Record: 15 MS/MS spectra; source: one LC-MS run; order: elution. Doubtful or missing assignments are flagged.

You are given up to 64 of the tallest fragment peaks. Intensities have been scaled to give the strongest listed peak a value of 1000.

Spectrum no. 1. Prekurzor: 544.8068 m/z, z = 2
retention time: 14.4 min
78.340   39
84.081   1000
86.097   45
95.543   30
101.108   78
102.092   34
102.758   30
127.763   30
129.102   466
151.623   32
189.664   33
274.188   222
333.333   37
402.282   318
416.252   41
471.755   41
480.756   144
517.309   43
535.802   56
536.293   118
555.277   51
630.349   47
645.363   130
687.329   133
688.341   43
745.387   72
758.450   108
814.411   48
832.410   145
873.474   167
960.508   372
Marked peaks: 402.282 [y3 +VRK], 517.309 [y4 +D], 645.363 [y5 +Q], 758.450 [y6 +I], 873.474 [y7 +D], 960.508 [y8 +S], 480.756 [y8²⁺], 687.329 [b6], 471.755 [b8²⁺ +VR], 129.102 [y1-H2O], 555.277 [b5-NH3], 101.108 [a1], 535.802 [precursor-H2O²⁺], 536.293 [precursor-NH3²⁺], 84.081 [Imm-K-NH3], 86.097 [Imm-L/I]
Rank 1: KSDIQDVRK [99%]

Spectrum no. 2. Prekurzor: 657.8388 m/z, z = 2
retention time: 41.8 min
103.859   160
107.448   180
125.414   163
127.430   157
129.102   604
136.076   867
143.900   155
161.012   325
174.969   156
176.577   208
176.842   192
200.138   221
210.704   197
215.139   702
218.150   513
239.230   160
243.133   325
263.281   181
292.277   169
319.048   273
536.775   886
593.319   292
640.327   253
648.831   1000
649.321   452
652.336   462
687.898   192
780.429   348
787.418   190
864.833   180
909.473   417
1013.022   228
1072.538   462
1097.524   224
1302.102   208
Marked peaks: 218.150 [y2 +AK], 652.336 [y5 +YRD], 780.429 [y6 +K], 909.473 [y7 +E], 1072.538 [y8 +Y], 536.775 [y8²⁺], 593.319 [y9²⁺ +L], 243.133 [b2 +EL], 1097.524 [b8], 129.102 [y1-H2O], 200.138 [y2-H2O], 215.139 [a2], 648.831 [precursor-H2O²⁺], 649.321 [precursor-NH3²⁺], 136.076 [Imm-Y]
Rank 1: ELYEKYRDAK [99%]

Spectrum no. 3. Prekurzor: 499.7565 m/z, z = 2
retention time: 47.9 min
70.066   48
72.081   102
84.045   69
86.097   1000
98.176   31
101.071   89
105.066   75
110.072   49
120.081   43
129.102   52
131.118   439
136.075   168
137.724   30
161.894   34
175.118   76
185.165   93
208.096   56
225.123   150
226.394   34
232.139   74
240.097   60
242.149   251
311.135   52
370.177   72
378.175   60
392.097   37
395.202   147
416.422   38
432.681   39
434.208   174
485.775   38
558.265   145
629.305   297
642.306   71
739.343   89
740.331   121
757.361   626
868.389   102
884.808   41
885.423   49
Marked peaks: 175.118 [y1 +R], 232.139 [y2 +G], 395.202 [y3 +Y], 558.265 [y4 +Y], 629.305 [y5 +A], 757.361 [y6 +Q], 885.423 [y7 +Q], 242.149 [b2 +LQ], 378.175 [y3-NH3], 740.331 [y6-NH3], 868.389 [y7-NH3], 225.123 [b2-NH3], 84.045 [Imm-Q-NH3], 86.097 [Imm-L/I], 101.071 [Imm-Q], 136.075 [Imm-Y]
Rank 1: LQQAYYGR [99%]

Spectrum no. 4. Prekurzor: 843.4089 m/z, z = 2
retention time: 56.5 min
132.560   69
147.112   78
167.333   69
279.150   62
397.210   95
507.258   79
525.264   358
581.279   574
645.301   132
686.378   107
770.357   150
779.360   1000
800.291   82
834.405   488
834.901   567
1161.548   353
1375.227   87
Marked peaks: 147.112 [y1 +K], 397.210 [y3 +SY], 525.264 [y4 +Q], 686.378 [b5], 1161.548 [b9], 581.279 [b9²⁺], 645.301 [b10²⁺ +Q], 770.357 [b12²⁺ +SY], 507.258 [y4-H2O], 834.405 [precursor-H2O²⁺], 834.901 [precursor-NH3²⁺]
Rank 1: IRRMESLC(+57.02)DQSYK [90%]

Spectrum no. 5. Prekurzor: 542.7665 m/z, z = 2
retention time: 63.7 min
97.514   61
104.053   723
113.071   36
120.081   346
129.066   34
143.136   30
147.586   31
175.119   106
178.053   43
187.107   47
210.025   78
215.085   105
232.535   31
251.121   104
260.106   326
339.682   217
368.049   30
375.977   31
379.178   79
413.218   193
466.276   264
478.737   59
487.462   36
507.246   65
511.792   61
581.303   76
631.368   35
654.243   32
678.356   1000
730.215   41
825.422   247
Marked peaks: 175.119 [y1 +R], 466.276 [y3 +KY], 581.303 [y4 +D], 678.356 [y5 +P], 339.682 [y5²⁺], 825.422 [y6 +F], 413.218 [y6²⁺], 478.737 [y7²⁺ +M], 507.246 [y8²⁺ +G], 129.066 [b2 +AG], 260.106 [b3 +M], 104.053 [Imm-M], 120.081 [Imm-F]
Rank 1: AGMFPDKYR [99%]

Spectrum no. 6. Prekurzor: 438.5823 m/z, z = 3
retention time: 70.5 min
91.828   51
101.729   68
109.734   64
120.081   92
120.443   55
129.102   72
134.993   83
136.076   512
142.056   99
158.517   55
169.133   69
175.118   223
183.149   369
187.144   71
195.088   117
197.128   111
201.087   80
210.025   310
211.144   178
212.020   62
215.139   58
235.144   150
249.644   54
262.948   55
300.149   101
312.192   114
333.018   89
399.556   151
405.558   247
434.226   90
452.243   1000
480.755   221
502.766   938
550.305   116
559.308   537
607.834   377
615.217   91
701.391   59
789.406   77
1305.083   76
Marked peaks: 175.118 [y1 +R], 452.243 [y8²⁺], 502.766 [y9²⁺ +T], 559.308 [y10²⁺ +L], 607.834 [y11²⁺ +P], 405.558 [y11³⁺], 197.128 [b2 +VP], 249.644 [y4-NH3²⁺], 789.406 [y7-NH3], 550.305 [y10-H2O²⁺], 169.133 [a2], 183.149 [int. PL-CO], 187.144 [int. LT-CO], 211.144 [int. PL], 215.139 [int. LT], 312.192 [int. PLT], 120.081 [Imm-F]
Rank 1: VPLTPSGFPSRR [90%]

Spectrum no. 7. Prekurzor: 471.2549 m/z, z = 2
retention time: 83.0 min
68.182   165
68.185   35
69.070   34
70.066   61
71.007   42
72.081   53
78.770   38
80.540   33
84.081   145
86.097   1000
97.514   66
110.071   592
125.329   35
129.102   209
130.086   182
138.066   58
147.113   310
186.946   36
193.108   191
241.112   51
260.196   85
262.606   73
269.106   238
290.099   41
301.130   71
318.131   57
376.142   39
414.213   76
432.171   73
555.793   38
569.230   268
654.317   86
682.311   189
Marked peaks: 147.113 [y1 +K], 260.196 [y2 +I], 269.106 [b2 +HM], 569.230 [b4 +WN], 682.311 [b5 +L], 129.102 [y1-H2O], 130.086 [y1-NH3], 241.112 [a2], 654.317 [a5], 301.130 [int. WN], 414.213 [int. WNL], 432.171 [int. MWN], 84.081 [Imm-K-NH3], 86.097 [Imm-L/I], 110.071 [Imm-H]
Rank 1: HMWNLIK [90%]

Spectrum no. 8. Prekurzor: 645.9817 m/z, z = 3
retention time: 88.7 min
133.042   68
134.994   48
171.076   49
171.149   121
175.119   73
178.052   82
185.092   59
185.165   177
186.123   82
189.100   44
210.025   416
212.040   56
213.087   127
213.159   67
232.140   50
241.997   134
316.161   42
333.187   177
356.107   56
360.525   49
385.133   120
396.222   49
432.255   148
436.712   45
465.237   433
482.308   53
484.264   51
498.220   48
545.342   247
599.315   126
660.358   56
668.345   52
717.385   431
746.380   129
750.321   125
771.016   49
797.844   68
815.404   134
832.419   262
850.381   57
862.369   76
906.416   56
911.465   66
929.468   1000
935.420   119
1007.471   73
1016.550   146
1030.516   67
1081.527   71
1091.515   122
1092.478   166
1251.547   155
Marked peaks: 175.119 [y1 +R], 232.140 [y2 +G], 333.187 [y3 +T], 432.255 [y4 +V], 545.342 [y5 +L], 660.358 [y6 +D], 717.385 [y7 +G], 832.419 [y8 +D], 929.468 [y9 +P], 465.237 [y9²⁺], 1030.516 [y10 +T], 186.123 [b2 +GK], 599.315 [b6], 746.380 [b7 +F], 906.416 [b8 +C(+57.02)], 1007.471 [b9 +T], 316.161 [y3-NH3], 911.465 [y9-H2O], 396.222 [b4-NH3], 185.092 [int. PD-CO], 185.165 [int. LV-CO], 213.087 [int. PD], 213.159 [int. LV], 385.133 [int. PDGD], 498.220 [int. PDGDL], 133.042 [Imm-C(cam)]
Rank 1: GKVQADFC(+57.02)TPDGDLVTGR [99%]

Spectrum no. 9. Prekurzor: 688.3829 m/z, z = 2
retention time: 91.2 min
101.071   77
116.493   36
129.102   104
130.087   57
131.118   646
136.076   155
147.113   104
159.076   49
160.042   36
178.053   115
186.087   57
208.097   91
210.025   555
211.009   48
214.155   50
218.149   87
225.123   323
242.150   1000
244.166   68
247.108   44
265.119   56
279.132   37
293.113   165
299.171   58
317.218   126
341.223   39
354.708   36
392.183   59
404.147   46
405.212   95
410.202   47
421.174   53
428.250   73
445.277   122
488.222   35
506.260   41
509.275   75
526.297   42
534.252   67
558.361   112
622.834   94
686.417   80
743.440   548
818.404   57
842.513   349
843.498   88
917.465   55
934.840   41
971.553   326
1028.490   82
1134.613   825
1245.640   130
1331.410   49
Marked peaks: 147.113 [y1 +K], 218.149 [y2 +A], 317.218 [y3 +V], 445.277 [y4 +Q], 558.361 [y5 +L], 686.417 [y6 +Q], 743.440 [y7 +G], 842.513 [y8 +V], 971.553 [y9 +E], 1134.613 [y10 +Y], 242.150 [b2 +LQ], 405.212 [b3 +Y], 534.252 [b4 +E], 818.404 [b7 +VGQ], 129.102 [y1-H2O], 130.087 [y1-NH3], 428.250 [y4-NH3], 1245.640 [y11-NH3], 622.834 [y11-H2O²⁺], 225.123 [b2-NH3], 214.155 [a2], 506.260 [a4], 186.087 [int. GQ], 265.119 [int. YE-CO], 293.113 [int. YE], 299.171 [int. GQL], 392.183 [int. YEV], 421.174 [int. QYE], 101.071 [Imm-Q], 136.076 [Imm-Y]
Rank 1: LQYEVGQLQVAK [99%]

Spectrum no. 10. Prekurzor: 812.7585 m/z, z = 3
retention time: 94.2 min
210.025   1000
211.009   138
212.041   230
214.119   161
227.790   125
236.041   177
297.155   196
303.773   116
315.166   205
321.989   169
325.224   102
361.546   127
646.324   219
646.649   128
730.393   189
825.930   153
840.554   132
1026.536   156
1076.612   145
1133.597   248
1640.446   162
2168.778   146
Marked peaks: 730.393 [y6], 214.119 [b2 +VN], 315.166 [b3 +T], 297.155 [b3-H2O]
Rank 1: VNTATAGTASSGSVVGKAFPVC(+57.02)NLK [60%] or other [40%]

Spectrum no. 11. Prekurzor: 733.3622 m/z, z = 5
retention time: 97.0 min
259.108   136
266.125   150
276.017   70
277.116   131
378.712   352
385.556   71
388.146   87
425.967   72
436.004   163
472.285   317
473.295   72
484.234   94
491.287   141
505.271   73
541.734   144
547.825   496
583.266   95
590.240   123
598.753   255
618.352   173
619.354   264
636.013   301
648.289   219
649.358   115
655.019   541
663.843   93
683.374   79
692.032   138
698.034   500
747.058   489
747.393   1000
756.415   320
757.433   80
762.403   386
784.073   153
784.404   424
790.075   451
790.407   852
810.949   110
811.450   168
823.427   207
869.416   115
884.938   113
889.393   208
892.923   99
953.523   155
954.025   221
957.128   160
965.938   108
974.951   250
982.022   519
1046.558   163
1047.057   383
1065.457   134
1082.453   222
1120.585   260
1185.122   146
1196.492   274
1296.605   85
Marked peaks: 472.285 [y4], 619.354 [y5 +F], 756.415 [y6 +H], 378.712 [y6²⁺], 491.287 [y8²⁺ +PK], 547.825 [y9²⁺ +L], 810.949 [y14²⁺], 953.523 [y17²⁺ +PST], 636.013 [y17³⁺], 982.022 [y18²⁺ +G], 655.019 [y18³⁺], 1046.558 [y19²⁺ +E], 698.034 [y19³⁺], 747.058 [y20³⁺ +F], 790.075 [y21³⁺ +E], 1082.453 [b10], 541.734 [b10²⁺], 1196.492 [b11 +N], 598.753 [b11²⁺], 648.289 [b12²⁺ +V], 590.240 [b11-NH3²⁺], 259.108 [int. EF-H2O], 277.116 [int. EF], 747.393 [y20³⁺ isotope], 790.407 [y21³⁺ isotope], 811.450 [y14²⁺ isotope], 954.025 [y17²⁺ isotope], 1047.057 [y19²⁺ isotope]
Rank 1: MGPTSHVNEENVEFEGPSTPTRGDLPKHFPTVR [90%]

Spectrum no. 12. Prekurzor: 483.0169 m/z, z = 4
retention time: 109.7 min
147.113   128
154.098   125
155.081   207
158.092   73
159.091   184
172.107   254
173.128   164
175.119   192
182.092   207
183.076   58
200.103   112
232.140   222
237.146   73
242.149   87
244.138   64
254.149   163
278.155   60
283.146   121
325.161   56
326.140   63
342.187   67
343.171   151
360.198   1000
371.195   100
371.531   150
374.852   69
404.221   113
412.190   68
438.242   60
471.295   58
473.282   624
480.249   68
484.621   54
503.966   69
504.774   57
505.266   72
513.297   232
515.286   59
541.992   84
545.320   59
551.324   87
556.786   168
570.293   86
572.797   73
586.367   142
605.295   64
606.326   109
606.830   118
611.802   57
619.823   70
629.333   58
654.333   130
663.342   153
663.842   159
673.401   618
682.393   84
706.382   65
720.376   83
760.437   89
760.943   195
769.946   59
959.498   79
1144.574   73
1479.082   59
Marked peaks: 175.119 [y1 +R], 232.140 [y2 +G], 360.198 [y3 +Q], 473.282 [y4 +I], 237.146 [y4²⁺], 586.367 [y5 +L], 673.401 [y6 +S], 200.103 [b2 +QA], 158.092 [y1-NH3], 342.187 [y3-H2O], 343.171 [y3-NH3], 182.092 [b2-H2O], 183.076 [b2-NH3], 570.293 [b9-H2O²⁺], 619.823 [b10-H2O²⁺], 663.342 [b11-H2O²⁺], 720.376 [b12-NH3²⁺], 172.107 [a2], 242.149 [int. IQ], 159.091 [Imm-W], 663.842 [b11-H2O²⁺ isotope]
Rank 1: QAPFKRENWVSLIQGR [90%]

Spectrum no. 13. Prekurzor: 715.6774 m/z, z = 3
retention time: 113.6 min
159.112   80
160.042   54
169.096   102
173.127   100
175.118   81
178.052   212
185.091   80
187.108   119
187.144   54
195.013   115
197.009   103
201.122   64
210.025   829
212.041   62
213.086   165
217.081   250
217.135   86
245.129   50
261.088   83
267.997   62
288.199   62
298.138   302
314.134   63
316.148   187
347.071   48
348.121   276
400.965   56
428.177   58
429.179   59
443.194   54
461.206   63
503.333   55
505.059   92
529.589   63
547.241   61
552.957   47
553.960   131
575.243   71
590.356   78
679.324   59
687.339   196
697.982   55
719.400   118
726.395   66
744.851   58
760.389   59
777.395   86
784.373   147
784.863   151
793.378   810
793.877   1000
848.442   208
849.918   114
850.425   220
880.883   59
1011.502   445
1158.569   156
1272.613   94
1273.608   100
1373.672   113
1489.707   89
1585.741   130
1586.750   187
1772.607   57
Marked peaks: 175.118 [y1 +R], 288.199 [y2 +L], 503.333 [y4 +SK], 590.356 [y5 +S], 719.400 [y6 +E], 848.442 [y7 +E], 1011.502 [y8 +Y], 1158.569 [y9 +F], 1272.613 [y10 +N], 1373.672 [y11 +T], 687.339 [y11²⁺], 744.851 [y12²⁺ +D], 1585.741 [y13 +P], 793.378 [y13²⁺], 849.918 [y14²⁺ +L], 187.108 [b2 +VS], 316.148 [b3 +E], 784.373 [y13-H2O²⁺], 784.863 [y13-NH3²⁺], 169.096 [b2-H2O], 298.138 [b3-H2O], 429.179 [b4-H2O], 159.112 [a2], 185.091 [int. PD-CO], 213.086 [int. PD], 217.081 [int. SE], 217.135 [int. ML-CO], 245.129 [int. ML], 261.088 [int. EM], 314.134 [int. PDT], 348.121 [int. SEM], 428.177 [int. PDTN], 461.206 [int. SEML], 575.243 [int. PDTNF], 793.877 [y13²⁺ isotope], 850.425 [y14²⁺ isotope], 1273.608 [y10 isotope], 1586.750 [y13 isotope]
Rank 1: VSEMLPDTNFYEESSKLR [99%]

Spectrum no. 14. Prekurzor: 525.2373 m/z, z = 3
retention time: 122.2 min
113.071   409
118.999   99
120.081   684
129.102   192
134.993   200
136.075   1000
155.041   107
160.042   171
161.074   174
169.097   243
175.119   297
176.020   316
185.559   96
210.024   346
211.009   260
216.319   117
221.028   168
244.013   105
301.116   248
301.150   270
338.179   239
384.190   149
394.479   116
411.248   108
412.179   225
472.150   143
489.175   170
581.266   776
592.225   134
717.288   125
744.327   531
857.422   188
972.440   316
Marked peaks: 175.119 [y1 +R], 338.179 [y2 +Y], 581.266 [y4 +NE], 744.327 [y5 +Y], 857.422 [y6 +L], 972.440 [y7 +D], 489.175 [b5], 717.288 [b7 +ID], 472.150 [b5-NH3], 161.074 [a2], 301.116 [int. DNA], 136.075 [Imm-Y]
Rank 1: GMDNAIDLYNEYR [99%]

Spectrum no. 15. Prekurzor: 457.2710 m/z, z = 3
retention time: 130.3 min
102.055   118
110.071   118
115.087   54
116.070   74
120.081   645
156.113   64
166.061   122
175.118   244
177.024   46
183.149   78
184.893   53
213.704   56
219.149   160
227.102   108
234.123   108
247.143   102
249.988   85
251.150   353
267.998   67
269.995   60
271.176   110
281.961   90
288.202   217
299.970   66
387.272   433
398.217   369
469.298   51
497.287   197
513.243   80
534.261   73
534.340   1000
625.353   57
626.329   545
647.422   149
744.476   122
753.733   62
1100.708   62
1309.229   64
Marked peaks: 175.118 [y1 +R], 288.202 [y2 +L], 387.272 [y3 +V], 534.340 [y4 +F], 647.422 [y5 +L], 744.476 [y6 +P], 251.150 [b2 +IH], 398.217 [b3 +F], 497.287 [b4 +V], 626.329 [b5 +E], 271.176 [y2-NH3], 219.149 [int. FV-CO], 227.102 [int. EP], 247.143 [int. FV], 513.243 [int. HFVE], 102.055 [Imm-E], 110.071 [Imm-H], 120.081 [Imm-F]
Rank 1: IHFVEPLFVLR [99%]

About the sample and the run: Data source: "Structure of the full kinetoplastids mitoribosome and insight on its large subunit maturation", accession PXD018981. Species in the dataset: Leishmania tarentolae and Trypanosoma cruzi cruzi. The digest was prepared with trypsin. What were the spectra measured on? Q Exactive.